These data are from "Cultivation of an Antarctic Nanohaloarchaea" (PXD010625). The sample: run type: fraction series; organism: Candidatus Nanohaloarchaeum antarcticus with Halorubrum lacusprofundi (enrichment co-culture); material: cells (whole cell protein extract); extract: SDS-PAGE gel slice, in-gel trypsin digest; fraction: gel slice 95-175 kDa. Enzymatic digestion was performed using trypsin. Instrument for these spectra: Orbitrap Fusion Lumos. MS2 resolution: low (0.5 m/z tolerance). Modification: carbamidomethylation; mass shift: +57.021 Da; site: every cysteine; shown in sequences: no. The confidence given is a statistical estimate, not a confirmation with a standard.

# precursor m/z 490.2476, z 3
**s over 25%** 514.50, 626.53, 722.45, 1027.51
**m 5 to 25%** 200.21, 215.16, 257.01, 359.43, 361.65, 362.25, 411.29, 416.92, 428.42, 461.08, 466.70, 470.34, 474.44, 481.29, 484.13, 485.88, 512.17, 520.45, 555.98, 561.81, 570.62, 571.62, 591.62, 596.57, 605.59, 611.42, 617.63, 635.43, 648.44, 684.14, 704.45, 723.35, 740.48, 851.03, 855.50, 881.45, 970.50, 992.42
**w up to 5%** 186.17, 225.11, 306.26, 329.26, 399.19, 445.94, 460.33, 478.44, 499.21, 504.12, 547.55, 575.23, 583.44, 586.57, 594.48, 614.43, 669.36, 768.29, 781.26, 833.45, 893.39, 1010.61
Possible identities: {"AKELGN(deam)DEHDVLK": "99%"}
Mods: deamidation on N6
Chemical formula: C62H101N17O24
Monoisotopic mass: 1467.7205 Da
Intensity explained: 62%
Backbone bonds with an ion: 10 of 12
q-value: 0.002
Observed mass: 1467.721 Da
Residues whose order the peaks leave open: V11-K13
What each peak is: b2 200.21 | y5 2+ 306.26 | b3 329.26 | y3 359.43 | y7 2+ 428.42 | y12 3+ 466.70 | y4 474.44 | b5-H2O 481.29 | y8 2+ 485.88 | y9 2+ 514.50 | b10 2+ 555.98 | y10 2+ 570.62 | b11-H2O 2+ 596.57 | y5 611.42 | b6 614.43 | y11-H2O 2+ 626.53 | y11 2+ 635.43 | y6-H2O 722.45 | y6-H2O isotope 723.35 | y6 740.48 | y7 855.50 | y8 970.50 | y9 1027.51